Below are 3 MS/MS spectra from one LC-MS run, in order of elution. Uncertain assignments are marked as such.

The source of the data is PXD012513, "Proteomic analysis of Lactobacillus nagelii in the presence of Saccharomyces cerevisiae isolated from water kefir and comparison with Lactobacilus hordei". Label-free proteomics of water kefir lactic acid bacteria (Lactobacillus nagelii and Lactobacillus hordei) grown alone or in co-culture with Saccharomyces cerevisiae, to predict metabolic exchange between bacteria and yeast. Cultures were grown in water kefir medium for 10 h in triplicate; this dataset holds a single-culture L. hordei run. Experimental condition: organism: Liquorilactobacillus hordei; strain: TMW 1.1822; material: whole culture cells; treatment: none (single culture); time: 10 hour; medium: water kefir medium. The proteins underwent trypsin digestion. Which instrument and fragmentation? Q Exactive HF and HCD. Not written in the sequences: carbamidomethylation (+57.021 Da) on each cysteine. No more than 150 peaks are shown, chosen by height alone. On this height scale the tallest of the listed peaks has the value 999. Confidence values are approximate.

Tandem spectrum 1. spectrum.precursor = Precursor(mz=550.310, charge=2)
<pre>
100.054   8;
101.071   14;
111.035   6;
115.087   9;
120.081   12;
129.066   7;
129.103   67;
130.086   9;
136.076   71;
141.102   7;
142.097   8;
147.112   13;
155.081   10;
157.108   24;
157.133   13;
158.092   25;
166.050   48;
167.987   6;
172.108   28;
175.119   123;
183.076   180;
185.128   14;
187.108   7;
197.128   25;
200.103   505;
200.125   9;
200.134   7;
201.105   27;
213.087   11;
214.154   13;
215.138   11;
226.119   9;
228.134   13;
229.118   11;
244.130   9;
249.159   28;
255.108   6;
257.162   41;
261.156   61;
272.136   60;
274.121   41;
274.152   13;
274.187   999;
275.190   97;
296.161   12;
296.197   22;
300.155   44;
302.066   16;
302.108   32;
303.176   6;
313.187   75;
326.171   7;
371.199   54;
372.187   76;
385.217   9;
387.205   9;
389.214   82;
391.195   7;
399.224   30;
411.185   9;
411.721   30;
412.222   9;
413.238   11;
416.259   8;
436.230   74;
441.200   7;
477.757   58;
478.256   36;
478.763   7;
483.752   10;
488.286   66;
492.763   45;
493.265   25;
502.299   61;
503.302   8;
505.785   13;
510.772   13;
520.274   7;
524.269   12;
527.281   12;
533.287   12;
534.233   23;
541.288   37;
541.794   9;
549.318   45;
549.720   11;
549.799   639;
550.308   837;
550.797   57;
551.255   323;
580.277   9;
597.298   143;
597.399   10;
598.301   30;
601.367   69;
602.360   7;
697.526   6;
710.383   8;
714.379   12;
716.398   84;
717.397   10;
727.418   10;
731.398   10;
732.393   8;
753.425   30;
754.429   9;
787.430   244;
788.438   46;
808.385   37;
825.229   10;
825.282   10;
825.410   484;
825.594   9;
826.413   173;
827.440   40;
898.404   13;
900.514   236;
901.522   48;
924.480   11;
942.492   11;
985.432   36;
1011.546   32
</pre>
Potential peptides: unidentified

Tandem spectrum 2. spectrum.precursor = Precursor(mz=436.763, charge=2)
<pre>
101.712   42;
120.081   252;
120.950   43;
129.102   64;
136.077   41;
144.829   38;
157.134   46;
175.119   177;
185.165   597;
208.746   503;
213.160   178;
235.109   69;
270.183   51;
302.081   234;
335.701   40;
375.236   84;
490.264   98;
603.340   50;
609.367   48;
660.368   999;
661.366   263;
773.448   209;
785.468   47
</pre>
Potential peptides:
  VLEDKLR: 50%
Fragment annotation:
| m/z | ion |
|---|---|
| 175.119 | y1 |
| 185.165 | a2 |
| 213.160 | b2 |
| 660.368 | y5 |
| 661.366 | y5+i |
| 773.448 | y6 |

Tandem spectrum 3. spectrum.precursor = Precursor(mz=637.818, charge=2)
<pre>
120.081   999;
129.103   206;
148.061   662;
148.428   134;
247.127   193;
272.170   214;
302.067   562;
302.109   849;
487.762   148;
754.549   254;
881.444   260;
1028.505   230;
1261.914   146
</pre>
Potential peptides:
  IDKFTFEFVE: 90%
Fragment annotation:
| m/z | ion |
|---|---|
| 120.081 | imm. F |
| 148.061 | y1 |
| 247.127 | y2 |
| 881.444 | b7 |
| 1028.505 | b8 |